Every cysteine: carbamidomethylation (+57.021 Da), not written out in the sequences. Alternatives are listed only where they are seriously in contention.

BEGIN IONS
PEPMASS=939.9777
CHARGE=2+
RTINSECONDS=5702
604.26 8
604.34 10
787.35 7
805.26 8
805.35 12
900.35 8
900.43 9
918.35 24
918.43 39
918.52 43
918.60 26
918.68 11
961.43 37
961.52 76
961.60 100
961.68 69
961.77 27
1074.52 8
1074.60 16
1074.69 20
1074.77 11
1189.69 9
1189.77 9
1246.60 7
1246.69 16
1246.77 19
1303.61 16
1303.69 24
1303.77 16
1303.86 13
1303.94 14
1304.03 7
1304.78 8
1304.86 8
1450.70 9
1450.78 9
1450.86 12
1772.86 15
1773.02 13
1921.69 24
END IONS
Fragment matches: 604.34 y6, 961.60 y9 +PFI, 1074.69 y10 +I, 1189.69 y11 +D, 1246.77 y12 +G, 1303.69 y13 +G, 1450.86 y14 +F, 805.35 b8, 918.52 b9 +I, 787.35 b8-H2O, 900.43 b9-H2O
Peptide: VAEEFGGDIPFIEGSAIK
ID confidence: 90%
Other candidates: nothing close
Intensity explained: 32%
Backbone bonds with an ion: 7 of 17
Measured neutral mass: 1877.941 Da
Cleavage: one end was not made by the enzyme
Residues whose order the peaks leave open: V1-E4, P10-I12, E13-K18

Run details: The study's record names Mycoplasmoides genitalium G37 and Mycoplasma mycoides subsp. capri str. GM12. Proteins were cut into peptides with trypsin. Acquired on LTQ Orbitrap Velos Pro. The fragment scans are low resolution (about ±0.5 m/z).